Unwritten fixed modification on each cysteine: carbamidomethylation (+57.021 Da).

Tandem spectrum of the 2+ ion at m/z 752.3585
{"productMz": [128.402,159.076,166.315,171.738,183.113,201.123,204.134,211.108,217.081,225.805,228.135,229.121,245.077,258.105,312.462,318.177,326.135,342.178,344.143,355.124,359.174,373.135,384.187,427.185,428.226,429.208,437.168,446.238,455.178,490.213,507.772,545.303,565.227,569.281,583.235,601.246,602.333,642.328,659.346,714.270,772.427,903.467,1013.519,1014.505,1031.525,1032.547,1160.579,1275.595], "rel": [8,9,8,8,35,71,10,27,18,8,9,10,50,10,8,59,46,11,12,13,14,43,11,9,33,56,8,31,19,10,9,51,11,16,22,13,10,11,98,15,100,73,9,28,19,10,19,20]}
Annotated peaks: nothing assigned
Best hit: not identified

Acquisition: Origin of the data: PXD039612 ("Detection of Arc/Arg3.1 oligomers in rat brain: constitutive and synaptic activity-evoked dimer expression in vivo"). Origin (species): Rattus norvegicus. Proteins were subjected to digestion with trypsin. Instrument: Orbitrap Exploris 480 (fragmentation by HCD).